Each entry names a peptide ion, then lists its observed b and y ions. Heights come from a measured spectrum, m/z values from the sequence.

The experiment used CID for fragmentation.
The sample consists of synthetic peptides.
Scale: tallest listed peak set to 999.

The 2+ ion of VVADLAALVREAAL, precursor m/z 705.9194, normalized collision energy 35
199.144 1 b2
203.139 15 y2
270.181 3 b3
274.176 5 y3
385.208 22 b4
386.240 2 y7^2
403.219 24 y4
457.277 2 y9^2
498.292 29 b5
504.814 68 b10^2
559.320 243 y5
569.329 399 b6
569.335 399 b11^2
571.332 3 y11^2
604.854 976 b12^2
606.851 4 y12^2
640.366 999 b7
640.372 999 b13^2
656.385 2 y13^2
658.388 122 y6
753.451 140 b8
771.472 61 y7
842.509 73 y8
852.519 200 b9
913.547 45 y9
1008.620 108 b10
1026.631 6 y10
1137.663 63 b11
1141.658 8 y11
1208.700 192 b12
1212.695 14 y12
1279.737 18 b13
1311.763 1 y13

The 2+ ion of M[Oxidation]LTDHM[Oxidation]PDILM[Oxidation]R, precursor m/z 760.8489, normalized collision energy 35
261.127 91 b2
322.154 42 y2
362.174 40 b3
380.705 8 y6^2
381.151 8 b6^2
429.678 14 b7^2
435.238 154 y3
454.222 35 y7^2
477.201 128 b4
487.191 13 b8^2
522.752 247 y8^2
543.733 27 b9^2
548.323 999 y4
580.265 87 y9^2
600.275 30 b10^2
614.260 377 b5
630.789 300 y10^2
663.349 56 y5
673.793 39 b11^2
760.402 3 y6
761.296 3 b6
858.348 10 b7
907.438 321 y7
973.375 544 b8
1044.496 289 y8
1086.459 153 b9
1159.523 95 y9
1199.543 58 b10
1260.571 67 y10
1346.579 61 b11
1373.655 8 y11

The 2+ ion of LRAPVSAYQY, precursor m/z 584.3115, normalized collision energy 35
182.081 43 y1
269.179 2 b5^2
270.192 39 b2
310.140 106 y2
341.230 28 b3
348.214 36 b7^2
429.745 318 b8^2
438.282 57 b4
473.203 110 y3
493.775 999 b9^2
537.351 201 b5
544.240 28 y4
624.383 70 b6
631.272 91 y5
695.420 336 b7
730.341 17 y6
827.393 30 y7
858.483 346 b8
898.430 51 y8
986.542 182 b9
1054.532 3 y9

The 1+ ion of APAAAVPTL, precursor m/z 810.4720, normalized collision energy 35
233.150 1 y2
240.134 40 b3
311.171 94 b4
330.202 46 y3
382.208 148 b5
429.271 35 y4
481.277 999 b6
500.308 6 y5
571.345 6 y6
578.330 19 b7
642.382 4 y7
679.377 62 b8
739.435 2 y8

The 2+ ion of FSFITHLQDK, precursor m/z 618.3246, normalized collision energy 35
235.108 65 b2
262.140 69 y2
320.674 15 y5^2
367.187 1 b6^2
371.198 40 y6^2
382.176 103 b3
390.198 76 y3
423.729 2 b7^2
427.740 32 y7^2
487.758 20 b8^2
495.260 49 b4
501.274 633 y8^2
503.282 205 y4
544.790 369 y9^2
545.272 369 b9^2
596.308 64 b5
640.341 340 y5
733.367 69 b6
741.389 999 y6
846.451 156 b7
854.473 382 y7
974.509 103 b8
1001.541 198 y8
1088.573 69 y9
1089.536 139 b9

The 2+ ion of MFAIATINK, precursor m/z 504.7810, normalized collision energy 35
147.113 2 y1
238.147 1 y4^2
261.156 26 y2
273.666 1 y5^2
279.116 307 b2
330.208 2 y6^2
350.153 306 b3
365.727 6 y7^2
374.240 33 y3
439.261 22 y8^2
463.237 173 b4
475.287 170 y4
534.274 77 b5
546.325 519 y5
635.322 27 b6
659.409 304 y6
730.446 999 y7
748.406 14 b7
862.449 15 b8
877.514 148 y8

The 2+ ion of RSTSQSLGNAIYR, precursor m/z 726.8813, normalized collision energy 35
244.140 37 b2
324.159 17 b6^2
338.182 153 y2
345.188 60 b3
347.188 4 y6^2
380.701 27 b7^2
409.212 39 b8^2
432.220 98 b4
447.246 12 y8^2
451.266 92 y3
466.233 60 b9^2
501.752 851 b10^2
511.275 29 y9^2
522.303 161 y4
558.294 27 b11^2
560.279 204 b5
605.315 36 y11^2
636.346 102 y5
639.826 21 b12^2
647.311 223 b6
693.368 385 y6
760.395 301 b7
806.452 283 y7
817.416 202 b8
893.484 423 y8
931.459 330 b9
1002.496 845 b10
1021.543 166 y9
1108.575 260 y10
1115.580 977 b11
1209.622 387 y11
1278.644 999 b12
1296.654 842 y12

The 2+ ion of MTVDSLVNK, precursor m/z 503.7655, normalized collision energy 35
147.113 16 y1
233.095 313 b2
237.158 2 y4^2
261.156 106 y2
280.674 2 y5^2
332.164 22 b3
338.187 19 y6^2
360.224 103 y3
438.245 32 y8^2
447.191 140 b4
473.308 88 y4
534.223 25 b5
560.340 139 y5
647.307 38 b6
675.367 460 y6
746.375 71 b7
774.436 999 y7
860.418 31 b8
875.483 284 y8

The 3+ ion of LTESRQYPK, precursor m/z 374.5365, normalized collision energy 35
147.113 2 y1
204.118 1 y3^2
215.139 82 b2
244.166 5 y2
268.147 1 y4^2
294.161 5 b5^2
344.182 5 b3
346.198 5 y5^2
358.190 6 b6^2
389.714 134 y6^2
407.229 3 y3
439.722 5 b7^2
454.235 813 y7^2
488.248 5 b8^2
504.759 999 y8^2
535.287 3 y4
691.389 1 y5
715.373 1 b6
878.437 2 b7